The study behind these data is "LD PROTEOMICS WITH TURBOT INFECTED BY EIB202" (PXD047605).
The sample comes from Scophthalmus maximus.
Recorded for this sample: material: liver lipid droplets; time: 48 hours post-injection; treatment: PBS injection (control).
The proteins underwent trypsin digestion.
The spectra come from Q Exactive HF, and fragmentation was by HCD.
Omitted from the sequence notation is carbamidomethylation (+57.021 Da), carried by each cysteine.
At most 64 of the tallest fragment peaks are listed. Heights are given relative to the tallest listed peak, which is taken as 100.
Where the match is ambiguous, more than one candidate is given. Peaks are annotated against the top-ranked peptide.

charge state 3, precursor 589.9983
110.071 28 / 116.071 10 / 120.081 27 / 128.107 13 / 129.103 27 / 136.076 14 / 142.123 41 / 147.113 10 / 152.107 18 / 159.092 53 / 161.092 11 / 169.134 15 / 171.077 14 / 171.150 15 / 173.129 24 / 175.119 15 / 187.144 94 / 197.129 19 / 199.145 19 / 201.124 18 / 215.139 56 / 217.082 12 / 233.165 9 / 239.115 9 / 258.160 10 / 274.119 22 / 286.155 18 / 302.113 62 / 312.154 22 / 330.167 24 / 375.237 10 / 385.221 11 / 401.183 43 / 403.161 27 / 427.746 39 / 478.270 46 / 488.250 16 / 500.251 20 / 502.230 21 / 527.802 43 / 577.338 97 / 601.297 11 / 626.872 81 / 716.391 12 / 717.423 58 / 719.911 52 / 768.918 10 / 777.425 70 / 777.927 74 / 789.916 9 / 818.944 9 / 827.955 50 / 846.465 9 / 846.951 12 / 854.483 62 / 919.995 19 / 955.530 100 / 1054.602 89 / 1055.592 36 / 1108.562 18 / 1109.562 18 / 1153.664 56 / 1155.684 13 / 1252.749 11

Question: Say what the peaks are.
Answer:
175.12 y1 +R
375.24 y3 +VT
717.42 y6 +QTI
854.48 y7 +H
427.75 y7^2+
955.53 y8 +T
478.27 y8^2+
1054.60 y9 +V
527.80 y9^2+
1153.66 y10 +V
577.34 y10^2+
1252.75 y11 +V
626.87 y11^2+
719.91 y12^2+ +W
777.43 y13^2+ +D
827.96 y14^2+ +T
215.14 b2 +LT
330.17 b3 +D
768.92 y13-NH3^2+
818.94 y14-H2O^2+
197.13 b2-H2O
312.15 b3-H2O
187.14 a2
171.15 int(VV-CO)
173.13 int(VT-CO)
199.15 int(VV)
201.12 int(VT)
217.08 int(TD)
239.12 int(TH)
258.16 int(WV-CO)
274.12 int(DW-CO)
286.16 int(WV)
302.11 int(DW)
385.22 int(WVV)
401.18 int(DWV)
403.16 int(TDW)
500.25 int(DWVV)
502.23 int(TDWV)
110.07 imm H
159.09 imm W
777.93 y13^2+ M+1

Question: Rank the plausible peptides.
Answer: LTDWVVVTHQTIVTR
ID confidence: 99%

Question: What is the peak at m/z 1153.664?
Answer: What appears at m/z 1153.664 is y10, namely the last 10 residues (VVTHQTIVTR), charge 1+.